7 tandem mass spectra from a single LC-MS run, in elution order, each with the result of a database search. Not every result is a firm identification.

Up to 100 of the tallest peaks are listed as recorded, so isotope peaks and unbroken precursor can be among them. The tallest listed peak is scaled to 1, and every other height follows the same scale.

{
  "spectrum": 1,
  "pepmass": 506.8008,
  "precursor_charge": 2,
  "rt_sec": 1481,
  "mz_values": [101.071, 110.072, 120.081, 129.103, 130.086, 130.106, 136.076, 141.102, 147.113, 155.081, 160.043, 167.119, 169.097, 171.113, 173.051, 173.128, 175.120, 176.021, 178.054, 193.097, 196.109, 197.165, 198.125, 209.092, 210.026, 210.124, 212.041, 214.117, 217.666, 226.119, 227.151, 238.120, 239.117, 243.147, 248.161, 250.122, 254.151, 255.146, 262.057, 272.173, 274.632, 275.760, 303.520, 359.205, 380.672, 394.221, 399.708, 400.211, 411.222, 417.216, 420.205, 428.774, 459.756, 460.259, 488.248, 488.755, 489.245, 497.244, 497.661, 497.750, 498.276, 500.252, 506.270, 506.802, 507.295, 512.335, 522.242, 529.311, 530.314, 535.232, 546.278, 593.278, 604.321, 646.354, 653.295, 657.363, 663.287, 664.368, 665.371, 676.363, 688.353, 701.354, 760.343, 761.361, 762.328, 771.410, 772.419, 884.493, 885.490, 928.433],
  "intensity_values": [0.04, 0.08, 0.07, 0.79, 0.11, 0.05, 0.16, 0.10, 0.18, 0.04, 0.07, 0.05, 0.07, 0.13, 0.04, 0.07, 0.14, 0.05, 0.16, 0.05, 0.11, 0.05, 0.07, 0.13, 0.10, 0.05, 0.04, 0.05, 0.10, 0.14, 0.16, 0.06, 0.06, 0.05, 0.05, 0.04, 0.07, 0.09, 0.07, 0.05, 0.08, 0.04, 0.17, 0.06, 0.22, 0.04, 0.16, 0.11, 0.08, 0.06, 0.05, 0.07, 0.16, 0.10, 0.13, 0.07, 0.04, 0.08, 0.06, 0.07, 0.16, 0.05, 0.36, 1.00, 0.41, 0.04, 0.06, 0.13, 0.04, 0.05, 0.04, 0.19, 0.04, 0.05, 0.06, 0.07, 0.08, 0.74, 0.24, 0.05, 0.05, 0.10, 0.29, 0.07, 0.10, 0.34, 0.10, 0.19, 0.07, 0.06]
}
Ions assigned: no ion series assigned
Interpretation: no reliable match

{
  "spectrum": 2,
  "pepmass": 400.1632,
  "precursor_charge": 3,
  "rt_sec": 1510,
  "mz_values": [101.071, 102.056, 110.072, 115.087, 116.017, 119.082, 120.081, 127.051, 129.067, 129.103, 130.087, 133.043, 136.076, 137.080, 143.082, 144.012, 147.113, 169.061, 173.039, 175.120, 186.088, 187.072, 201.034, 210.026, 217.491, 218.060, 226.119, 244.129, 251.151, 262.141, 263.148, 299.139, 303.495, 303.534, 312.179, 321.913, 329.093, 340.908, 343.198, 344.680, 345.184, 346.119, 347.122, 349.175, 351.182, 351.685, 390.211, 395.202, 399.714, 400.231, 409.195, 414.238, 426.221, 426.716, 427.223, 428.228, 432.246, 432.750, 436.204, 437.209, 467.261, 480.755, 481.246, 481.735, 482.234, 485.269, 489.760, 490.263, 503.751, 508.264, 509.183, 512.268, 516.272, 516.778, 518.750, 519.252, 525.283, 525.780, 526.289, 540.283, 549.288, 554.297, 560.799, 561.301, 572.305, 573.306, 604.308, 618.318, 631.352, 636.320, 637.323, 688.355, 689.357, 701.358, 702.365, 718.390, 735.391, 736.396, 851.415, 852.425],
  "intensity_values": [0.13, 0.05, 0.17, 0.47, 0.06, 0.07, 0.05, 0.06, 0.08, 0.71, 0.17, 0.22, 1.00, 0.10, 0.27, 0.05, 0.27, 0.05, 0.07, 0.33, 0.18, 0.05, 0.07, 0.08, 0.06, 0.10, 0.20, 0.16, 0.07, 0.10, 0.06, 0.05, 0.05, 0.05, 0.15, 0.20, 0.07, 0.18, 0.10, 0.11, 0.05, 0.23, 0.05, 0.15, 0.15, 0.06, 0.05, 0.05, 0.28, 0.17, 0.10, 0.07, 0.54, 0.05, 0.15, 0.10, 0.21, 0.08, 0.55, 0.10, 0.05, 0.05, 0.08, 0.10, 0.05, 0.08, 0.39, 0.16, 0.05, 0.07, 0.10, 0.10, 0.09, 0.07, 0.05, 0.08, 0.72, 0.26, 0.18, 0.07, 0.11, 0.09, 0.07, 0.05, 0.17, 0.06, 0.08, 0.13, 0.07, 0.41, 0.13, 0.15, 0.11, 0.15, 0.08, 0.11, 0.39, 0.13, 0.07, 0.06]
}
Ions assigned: no ion series assigned
Interpretation: no reliable match

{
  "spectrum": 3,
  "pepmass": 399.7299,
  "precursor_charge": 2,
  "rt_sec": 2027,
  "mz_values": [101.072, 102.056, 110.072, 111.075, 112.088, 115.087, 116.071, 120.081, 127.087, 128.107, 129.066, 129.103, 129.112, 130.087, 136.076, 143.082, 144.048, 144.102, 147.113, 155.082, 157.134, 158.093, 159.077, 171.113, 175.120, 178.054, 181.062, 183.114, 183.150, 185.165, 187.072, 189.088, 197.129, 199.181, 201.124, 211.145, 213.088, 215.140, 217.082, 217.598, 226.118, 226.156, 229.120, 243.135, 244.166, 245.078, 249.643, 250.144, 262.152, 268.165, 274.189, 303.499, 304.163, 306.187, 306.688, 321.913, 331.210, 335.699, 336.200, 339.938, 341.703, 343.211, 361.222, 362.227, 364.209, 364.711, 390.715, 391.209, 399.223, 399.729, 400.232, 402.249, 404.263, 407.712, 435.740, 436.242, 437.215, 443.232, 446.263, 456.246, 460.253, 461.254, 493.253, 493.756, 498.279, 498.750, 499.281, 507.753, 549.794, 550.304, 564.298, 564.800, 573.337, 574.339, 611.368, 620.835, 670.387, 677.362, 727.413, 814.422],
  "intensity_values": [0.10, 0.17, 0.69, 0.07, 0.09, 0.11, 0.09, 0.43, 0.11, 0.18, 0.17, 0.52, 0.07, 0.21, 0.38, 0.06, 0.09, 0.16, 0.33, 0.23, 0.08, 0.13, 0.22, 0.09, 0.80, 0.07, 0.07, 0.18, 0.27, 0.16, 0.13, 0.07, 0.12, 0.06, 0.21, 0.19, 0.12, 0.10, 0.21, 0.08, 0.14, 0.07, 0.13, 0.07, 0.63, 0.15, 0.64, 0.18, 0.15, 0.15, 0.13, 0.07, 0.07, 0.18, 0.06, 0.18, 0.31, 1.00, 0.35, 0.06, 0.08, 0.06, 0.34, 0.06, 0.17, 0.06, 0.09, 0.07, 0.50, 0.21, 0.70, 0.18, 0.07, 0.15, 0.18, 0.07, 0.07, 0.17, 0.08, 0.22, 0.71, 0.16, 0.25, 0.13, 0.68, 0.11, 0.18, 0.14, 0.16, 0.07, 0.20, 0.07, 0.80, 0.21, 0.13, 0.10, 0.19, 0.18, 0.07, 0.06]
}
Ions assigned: 335.699 -> y6²⁺ | 175.120 -> y1 | 573.337 -> y5 | 460.253 -> y4 | 399.223 -> internal-IDAV | 336.200 -> y6²⁺ isotope | 574.339 -> y5 isotope | 399.729 -> parent²⁺ | 670.387 -> y6 | 443.232 -> y4-NH3 | 461.254 -> y4 isotope | 226.118 -> b2 | 274.189 -> y2 | 158.093 -> y1-NH3 | 101.072 -> a1 | 112.088 -> imm(R-NH3) | 129.112 -> imm(R)
Interpretation: QPIDAVR, moderate, 75%

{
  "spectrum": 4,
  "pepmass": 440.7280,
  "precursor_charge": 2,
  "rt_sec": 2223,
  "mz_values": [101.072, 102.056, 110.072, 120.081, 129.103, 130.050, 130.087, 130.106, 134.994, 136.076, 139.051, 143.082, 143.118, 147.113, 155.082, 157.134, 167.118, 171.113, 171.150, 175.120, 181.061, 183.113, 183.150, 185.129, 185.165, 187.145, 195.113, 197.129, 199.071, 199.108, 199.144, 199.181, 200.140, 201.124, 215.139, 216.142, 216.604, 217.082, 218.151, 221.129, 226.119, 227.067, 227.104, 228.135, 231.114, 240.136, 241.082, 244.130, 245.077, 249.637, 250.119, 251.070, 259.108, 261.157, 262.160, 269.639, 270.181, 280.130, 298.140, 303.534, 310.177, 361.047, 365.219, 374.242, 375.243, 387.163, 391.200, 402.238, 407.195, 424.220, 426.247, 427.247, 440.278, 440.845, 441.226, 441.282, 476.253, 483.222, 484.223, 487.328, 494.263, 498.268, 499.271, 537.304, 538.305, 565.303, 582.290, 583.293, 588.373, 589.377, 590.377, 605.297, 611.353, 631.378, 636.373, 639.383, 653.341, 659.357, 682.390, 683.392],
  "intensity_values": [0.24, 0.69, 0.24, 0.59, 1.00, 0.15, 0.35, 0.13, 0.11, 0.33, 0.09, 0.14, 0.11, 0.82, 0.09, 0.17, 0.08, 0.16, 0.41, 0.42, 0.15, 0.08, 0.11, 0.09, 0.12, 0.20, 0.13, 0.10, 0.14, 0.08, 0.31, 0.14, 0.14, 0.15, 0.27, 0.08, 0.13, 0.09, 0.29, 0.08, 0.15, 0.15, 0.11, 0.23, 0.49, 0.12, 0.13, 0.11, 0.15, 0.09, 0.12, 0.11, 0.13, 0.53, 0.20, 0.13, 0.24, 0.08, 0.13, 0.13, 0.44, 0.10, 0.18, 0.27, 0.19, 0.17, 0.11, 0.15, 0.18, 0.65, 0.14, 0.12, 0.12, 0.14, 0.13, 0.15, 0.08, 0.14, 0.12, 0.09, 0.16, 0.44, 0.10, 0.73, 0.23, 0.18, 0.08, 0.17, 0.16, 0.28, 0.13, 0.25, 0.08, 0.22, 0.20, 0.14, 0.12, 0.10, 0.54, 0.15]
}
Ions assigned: 129.103 -> y1-H2O | 147.113 -> y1 | 537.304 -> y4 | 102.056 -> a1 | 424.220 -> y3 | 310.177 -> y2 | 130.087 -> y1-NH3 | 136.076 -> imm(Y) | 538.305 -> y4 isotope | 636.373 -> y5 | 407.195 -> y3-NH3 | 245.077 -> b2 | 227.067 -> b2-H2O | 130.106 -> y1-H2O isotope | 391.200 -> internal-LNY | 217.082 -> a2
Interpretation: EDVLNYK, strong, 85%
Modifications: none; Matched intensity: 30%; Cleavages seen: 5 of 6

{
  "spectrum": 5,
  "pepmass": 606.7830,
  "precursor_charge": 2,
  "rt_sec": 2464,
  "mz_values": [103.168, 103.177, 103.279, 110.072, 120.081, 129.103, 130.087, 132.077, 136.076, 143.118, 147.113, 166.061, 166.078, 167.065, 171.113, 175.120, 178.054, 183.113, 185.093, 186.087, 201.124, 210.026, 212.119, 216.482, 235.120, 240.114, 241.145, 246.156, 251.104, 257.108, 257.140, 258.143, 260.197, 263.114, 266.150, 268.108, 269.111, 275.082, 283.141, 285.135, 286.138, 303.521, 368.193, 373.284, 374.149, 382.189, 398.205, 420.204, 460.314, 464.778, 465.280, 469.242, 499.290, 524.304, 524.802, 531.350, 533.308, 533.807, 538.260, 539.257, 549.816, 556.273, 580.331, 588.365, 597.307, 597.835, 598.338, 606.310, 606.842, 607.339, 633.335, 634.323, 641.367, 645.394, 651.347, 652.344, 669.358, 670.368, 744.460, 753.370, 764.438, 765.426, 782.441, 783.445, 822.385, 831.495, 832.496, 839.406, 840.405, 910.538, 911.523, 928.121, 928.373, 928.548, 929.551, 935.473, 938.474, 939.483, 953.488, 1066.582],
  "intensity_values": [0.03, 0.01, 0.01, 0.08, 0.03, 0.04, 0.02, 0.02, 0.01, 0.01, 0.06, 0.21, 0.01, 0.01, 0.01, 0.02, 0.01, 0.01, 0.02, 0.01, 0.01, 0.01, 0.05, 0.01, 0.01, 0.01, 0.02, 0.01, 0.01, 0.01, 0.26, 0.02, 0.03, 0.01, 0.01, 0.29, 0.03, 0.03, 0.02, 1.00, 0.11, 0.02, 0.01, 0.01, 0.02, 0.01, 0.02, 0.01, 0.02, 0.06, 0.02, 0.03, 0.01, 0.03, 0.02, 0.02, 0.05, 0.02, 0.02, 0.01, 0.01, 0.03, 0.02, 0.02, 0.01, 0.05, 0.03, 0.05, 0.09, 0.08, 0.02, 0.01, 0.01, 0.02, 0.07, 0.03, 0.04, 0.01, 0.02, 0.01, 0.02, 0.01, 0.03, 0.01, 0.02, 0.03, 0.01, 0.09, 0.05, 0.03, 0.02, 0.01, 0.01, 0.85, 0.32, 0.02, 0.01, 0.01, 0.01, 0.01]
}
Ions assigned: no ion series assigned
Interpretation: unidentified
Several fragments fit a peptide of similar m/z: FHPSVNASIIK/2 at m/z 606.84, with 147.113 -> y1 | 260.197 -> y2 | 285.135 -> b2 | 373.284 -> y3 | 382.189 -> b3 | 460.314 -> y4 | 531.350 -> y5 | 645.394 -> y6 | 744.460 -> y7 | 753.370 -> b7 | 831.495 -> y8 | 840.405 -> b8 | 928.548 -> y9 | 953.488 -> b9

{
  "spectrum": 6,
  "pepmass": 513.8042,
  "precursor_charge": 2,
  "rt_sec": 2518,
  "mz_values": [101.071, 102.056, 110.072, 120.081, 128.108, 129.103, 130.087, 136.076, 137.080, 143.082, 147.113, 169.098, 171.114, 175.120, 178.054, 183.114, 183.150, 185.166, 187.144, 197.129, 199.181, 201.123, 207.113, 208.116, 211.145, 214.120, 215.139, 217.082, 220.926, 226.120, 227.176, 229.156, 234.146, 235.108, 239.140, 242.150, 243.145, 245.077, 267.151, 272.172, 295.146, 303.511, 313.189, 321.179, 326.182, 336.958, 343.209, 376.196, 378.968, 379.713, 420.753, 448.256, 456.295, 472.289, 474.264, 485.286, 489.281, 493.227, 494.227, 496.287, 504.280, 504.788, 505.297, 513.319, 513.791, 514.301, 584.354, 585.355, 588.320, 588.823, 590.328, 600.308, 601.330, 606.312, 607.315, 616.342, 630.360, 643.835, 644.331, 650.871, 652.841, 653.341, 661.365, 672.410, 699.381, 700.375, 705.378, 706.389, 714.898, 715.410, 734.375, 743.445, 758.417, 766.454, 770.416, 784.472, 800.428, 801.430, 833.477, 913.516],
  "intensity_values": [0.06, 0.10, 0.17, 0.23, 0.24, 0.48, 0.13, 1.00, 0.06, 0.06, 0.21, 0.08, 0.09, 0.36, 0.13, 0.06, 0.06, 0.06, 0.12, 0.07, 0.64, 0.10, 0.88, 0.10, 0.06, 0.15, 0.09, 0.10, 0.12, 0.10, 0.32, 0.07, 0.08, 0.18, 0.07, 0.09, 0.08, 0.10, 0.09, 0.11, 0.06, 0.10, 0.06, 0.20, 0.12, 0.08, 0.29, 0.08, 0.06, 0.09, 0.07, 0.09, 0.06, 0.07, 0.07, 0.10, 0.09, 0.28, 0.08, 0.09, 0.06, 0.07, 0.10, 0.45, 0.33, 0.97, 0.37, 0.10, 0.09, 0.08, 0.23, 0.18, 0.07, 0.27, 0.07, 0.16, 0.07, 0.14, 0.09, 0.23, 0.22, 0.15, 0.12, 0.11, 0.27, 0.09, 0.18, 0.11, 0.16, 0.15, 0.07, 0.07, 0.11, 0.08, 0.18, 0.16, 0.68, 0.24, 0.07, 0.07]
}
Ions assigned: 800.428 -> y8 | 199.181 -> a2 | 584.354 -> y6 | 175.120 -> y1 | 227.176 -> b2 | 343.209 -> y3 | 699.381 -> y7 | 801.430 -> y8 isotope | 326.182 -> y3-NH3 | 585.355 -> y6 isotope | 242.150 -> internal-AGI | 496.287 -> y5-NH3 | 448.256 -> y9-H2O²⁺ | 913.516 -> y9 | 456.295 -> y4
Interpretation: LLTDAGIPAR, strong, 95%
Modifications: none; Matched intensity: 23%; Cleavages seen: 7 of 9

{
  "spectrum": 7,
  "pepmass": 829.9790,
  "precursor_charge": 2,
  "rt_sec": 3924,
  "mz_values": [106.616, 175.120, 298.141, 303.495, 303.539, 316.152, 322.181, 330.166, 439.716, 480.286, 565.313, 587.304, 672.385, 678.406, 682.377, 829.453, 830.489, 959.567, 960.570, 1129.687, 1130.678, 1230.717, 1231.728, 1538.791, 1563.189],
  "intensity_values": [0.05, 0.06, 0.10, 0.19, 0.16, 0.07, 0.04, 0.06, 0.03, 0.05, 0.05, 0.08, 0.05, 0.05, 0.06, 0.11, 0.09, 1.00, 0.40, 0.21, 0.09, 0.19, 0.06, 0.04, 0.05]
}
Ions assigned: 959.567 -> y9 | 960.570 -> y9 isotope | 1129.687 -> y11 | 1230.717 -> y12 | 298.141 -> b3-H2O | 587.304 -> b6 | 316.152 -> b3 | 682.377 -> b7-H2O | 330.166 -> internal-SEL | 175.120 -> y1 | 1231.728 -> y12 isotope | 565.313 -> y5 | 480.286 -> y9²⁺ | 678.406 -> y6
Interpretation: VSELTGIPIAIFSVGR, very strong, 98%
Modifications: none; Matched intensity: 73%; Cleavages seen: 8 of 15

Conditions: Species: Cohnella sp. Conditions of this sample: strain: 56 VKM B-36720; genome: JAZDQE000000000; material: culture supernatant (secretome); extract: in-gel tryptic digest. Enzyme used for proteolysis: trypsin. MS/MS on Q Exactive HF, fragmentation by HCD.